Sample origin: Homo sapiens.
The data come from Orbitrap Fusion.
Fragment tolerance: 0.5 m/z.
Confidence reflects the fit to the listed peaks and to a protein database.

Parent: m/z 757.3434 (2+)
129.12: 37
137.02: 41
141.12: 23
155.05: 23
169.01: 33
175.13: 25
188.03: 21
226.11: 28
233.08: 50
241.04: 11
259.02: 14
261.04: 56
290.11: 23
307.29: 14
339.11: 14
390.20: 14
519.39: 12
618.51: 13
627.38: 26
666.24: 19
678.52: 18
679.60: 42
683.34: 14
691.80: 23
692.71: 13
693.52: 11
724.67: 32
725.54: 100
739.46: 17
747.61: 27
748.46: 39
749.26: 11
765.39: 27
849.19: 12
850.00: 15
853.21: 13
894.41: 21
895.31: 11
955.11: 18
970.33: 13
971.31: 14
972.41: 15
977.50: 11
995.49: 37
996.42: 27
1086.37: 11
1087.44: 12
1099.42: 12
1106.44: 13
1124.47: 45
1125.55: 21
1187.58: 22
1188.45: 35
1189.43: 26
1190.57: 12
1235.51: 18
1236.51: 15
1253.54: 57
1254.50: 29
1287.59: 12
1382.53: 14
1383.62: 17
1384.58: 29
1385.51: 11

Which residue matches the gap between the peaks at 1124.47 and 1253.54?
The peaks are 129.07 apart, matching glutamate (E) with residue mass 129.04.

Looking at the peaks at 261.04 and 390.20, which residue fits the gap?
With a residue mass of 129.04, glutamate (E) matches the gap of 129.16.

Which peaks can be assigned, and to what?
1253.54 (y10), 261.04 (b2), 233.08 (a2), 1124.47 (y9), 137.02 (y1-H2O), 748.46 (p-H2O++), 995.49 (y8), 1254.50 (y10 isotope), 765.39 (y6), 627.38 (y10++), 691.80 (y11++), 155.05 (y1), 894.41 (y7), 1125.55 (y9 isotope), 666.24 (y5), 1235.51 (y10-H2O), 390.20 (b3), 1382.53 (y11), 977.50 (y8-H2O), 895.31 (y7 isotope)

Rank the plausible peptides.
1. MEEETEVR[Label:13C(6)15N(4)]ESEK[Label:13C(6)15N(2)] (high)